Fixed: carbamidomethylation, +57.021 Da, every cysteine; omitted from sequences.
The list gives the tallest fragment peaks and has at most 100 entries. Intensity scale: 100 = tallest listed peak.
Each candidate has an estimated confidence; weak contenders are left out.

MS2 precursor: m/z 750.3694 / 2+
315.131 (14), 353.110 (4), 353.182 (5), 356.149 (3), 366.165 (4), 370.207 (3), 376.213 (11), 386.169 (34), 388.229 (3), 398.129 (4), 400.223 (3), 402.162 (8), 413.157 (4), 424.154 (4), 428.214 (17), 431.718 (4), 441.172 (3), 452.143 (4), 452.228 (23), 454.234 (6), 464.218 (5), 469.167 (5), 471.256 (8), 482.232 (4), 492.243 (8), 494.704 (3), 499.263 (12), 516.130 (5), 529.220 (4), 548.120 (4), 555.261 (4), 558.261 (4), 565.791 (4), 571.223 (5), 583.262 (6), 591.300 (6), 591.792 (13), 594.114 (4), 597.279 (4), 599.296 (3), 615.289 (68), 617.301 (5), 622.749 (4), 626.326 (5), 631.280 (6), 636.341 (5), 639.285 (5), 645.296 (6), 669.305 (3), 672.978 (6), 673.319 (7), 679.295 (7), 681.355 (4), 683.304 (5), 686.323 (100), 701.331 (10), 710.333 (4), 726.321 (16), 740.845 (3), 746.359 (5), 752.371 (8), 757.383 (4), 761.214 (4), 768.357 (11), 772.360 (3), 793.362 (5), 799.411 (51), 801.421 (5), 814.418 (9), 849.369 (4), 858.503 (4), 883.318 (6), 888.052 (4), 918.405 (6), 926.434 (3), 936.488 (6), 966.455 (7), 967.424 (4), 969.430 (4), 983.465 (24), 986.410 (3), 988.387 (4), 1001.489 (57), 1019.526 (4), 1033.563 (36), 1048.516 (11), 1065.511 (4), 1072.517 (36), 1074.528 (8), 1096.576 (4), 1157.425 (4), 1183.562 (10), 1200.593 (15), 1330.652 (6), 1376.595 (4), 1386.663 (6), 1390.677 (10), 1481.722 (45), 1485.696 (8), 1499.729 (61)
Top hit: IGEQAW(+15.99)IAYYNR, probability 0.90
PTMs: oxidation on W6
Formula: C69H98N18O20
Theoretical neutral mass: 1498.7205 Da
Mass error: +2.5 ppm
Backbone bonds with an ion: 8 of 11
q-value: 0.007
Annotated peaks: 315.131: GEQ internal, 386.169: GEQA internal, 400.223: a4+, 428.214: b4+, 452.228: y3+, 471.256: a5+, 482.232: b5-NH3+, 499.263: b5+, 597.279: y4-H2O+, 615.289: y4+, 669.305: y5-NH3+, 683.304: b6-H2O+, 686.323: y5+, 701.331: b6+, 799.411: y6+, 814.418: b7+, 1001.489: y7+, 1048.516: b9+, 1072.517: y8+, 1183.562: y9-NH3+, 1200.593: y9+, 1386.663: y11+, 1499.729: precursor+

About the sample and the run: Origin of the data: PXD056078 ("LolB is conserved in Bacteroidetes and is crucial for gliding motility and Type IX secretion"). The biological source of the sample is Flavobacterium johnsoniae. Enzymatic digestion was performed using trypsin. The instrument in this experiment was timsTOF Pro.